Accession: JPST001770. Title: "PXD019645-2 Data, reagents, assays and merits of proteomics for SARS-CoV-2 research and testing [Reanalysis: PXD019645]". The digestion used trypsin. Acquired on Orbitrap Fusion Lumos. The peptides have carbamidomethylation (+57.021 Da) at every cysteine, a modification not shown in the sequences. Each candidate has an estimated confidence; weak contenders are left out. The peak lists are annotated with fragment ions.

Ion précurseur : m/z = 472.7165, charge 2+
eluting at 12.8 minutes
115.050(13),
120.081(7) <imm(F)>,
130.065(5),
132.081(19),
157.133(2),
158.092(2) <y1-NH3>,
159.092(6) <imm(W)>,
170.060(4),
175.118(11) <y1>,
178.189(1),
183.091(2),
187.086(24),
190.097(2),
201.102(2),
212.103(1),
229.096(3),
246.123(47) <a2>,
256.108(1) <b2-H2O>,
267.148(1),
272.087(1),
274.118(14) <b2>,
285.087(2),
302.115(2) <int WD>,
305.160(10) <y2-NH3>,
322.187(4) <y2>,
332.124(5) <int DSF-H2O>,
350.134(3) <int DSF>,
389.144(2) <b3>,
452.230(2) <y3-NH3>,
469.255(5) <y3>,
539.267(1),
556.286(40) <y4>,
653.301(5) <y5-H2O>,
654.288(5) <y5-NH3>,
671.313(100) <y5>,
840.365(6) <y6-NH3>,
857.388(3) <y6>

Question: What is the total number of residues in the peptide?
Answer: Number of residues: 7.

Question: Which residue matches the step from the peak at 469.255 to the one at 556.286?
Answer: Delta = 87.031; match: serine (S) (residue mass 87.032).

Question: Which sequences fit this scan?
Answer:
#1 SWDSFFR (confidence 99%)

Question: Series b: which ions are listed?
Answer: b2 and b3.

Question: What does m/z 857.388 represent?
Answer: The peak at m/z 857.388 is assigned to y6, which represents the last 6 residues (WDSFFR), charge 1+.

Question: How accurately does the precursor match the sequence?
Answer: The m/z should be 472.7167 in theory, so the error is -0.4 ppm.